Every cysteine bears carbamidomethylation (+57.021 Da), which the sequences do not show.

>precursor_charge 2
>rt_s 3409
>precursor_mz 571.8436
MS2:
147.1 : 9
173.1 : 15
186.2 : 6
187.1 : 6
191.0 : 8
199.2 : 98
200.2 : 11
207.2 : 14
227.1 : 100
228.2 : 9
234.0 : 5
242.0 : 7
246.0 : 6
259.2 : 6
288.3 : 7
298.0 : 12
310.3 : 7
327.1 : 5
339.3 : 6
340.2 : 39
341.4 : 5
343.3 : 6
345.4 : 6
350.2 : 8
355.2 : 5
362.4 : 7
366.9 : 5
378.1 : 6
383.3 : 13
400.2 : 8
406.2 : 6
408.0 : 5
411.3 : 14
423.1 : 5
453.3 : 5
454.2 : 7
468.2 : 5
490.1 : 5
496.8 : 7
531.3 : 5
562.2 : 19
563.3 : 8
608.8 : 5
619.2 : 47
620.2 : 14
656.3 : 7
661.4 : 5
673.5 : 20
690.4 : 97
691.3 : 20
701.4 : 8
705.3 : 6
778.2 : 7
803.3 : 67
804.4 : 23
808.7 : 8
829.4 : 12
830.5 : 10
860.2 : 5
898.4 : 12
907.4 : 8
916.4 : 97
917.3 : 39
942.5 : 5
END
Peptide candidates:
1. IILIAGPSSSGK: near certain, 99%
Modifications: none | Elemental formula: C51H91N13O16 | Calculated monoisotopic mass: 1141.6707 Da | Precursor neutral mass: 1141.673 Da | Order not fixed by the main ion series: P7-S8, S9-G11
Matched peaks: y1 (147.1), y2-NH3 (187.1), a2 (199.2), b2 (227.1), b3 (340.2), y4 (378.1), b4 (453.3), y6 (562.2), y7 (619.2), y7 isotope (620.2), y8 (690.4), y8 isotope (691.3), y9 (803.3), y9 isotope (804.4), y10-H2O (898.4), y10 (916.4), y10 isotope (917.3)

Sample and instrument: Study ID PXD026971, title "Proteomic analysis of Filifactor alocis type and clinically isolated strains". Sample source (organism): Filifactor alocis. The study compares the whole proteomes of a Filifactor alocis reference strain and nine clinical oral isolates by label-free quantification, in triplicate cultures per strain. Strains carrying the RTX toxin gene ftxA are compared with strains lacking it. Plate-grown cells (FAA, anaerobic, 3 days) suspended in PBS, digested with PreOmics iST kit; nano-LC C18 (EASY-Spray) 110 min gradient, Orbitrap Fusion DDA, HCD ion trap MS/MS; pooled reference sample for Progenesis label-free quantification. Conditions of this sample: material: cells; medium: fastidious anaerobe agar; time: 3 days; extract: tryptic digest (PreOmics iST). Proteolysis was carried out with trypsin. Instrument and fragmentation method: Orbitrap Fusion, HCD. Low-resolution MS/MS; allow 0.5 m/z on fragment masses.